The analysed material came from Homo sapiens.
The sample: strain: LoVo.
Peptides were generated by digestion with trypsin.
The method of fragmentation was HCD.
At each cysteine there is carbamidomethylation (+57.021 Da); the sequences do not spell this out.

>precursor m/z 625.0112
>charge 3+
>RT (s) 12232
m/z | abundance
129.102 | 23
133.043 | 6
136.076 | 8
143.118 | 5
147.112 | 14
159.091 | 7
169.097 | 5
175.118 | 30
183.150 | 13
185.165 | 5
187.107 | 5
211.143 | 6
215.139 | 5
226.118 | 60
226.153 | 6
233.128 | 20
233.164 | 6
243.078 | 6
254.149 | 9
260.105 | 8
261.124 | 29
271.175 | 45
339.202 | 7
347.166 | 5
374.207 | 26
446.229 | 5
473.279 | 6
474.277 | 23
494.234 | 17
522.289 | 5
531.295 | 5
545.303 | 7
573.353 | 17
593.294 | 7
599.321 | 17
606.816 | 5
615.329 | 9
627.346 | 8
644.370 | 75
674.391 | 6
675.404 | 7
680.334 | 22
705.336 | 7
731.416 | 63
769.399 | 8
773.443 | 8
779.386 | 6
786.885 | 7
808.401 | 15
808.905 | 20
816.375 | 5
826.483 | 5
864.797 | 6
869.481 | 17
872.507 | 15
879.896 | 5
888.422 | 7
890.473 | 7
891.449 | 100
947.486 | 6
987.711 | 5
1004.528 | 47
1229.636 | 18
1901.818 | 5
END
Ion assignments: 175.12 [y1 +R], 474.28 [y3 +LW], 573.35 [y4 +V], 674.39 [y5 +T], 731.42 [y6 +G], 891.45 [y7 +C], 446.23 [y7++], 1004.53 [y8 +I], 1229.64 [y10 +PQ], 615.33 [y10++], 271.18 [b2 +(carb)-VK], 531.30 [b4 +PY], 644.37 [b5 +L], 869.48 [b7 +PQ], 606.82 [y10-NH3++], 254.15 [b2-NH3], 627.35 [b5-NH3], 183.15 [int. LP-CO], 211.14 [int. LP], 226.12 [int. PQ], 226.15 [int. KP], 233.13 [int. PY-CO], 261.12 [int. PY], 339.20 [int. LPQ], 374.21 [int. PYL], 133.04 [imm(C(cam))], 136.08 [imm(Y)], 159.09 [imm(W)]
Proposed peptide: (carb)-VKPYLPQICGTVLWR
Certainty: confident, 99%
Other contenders: -
Calculated mass: 1872.0080 Da | Intensity explained: 68% | Order not shown by the fragments: V1-K2, P3-Y4, P6-Q7, L13-W14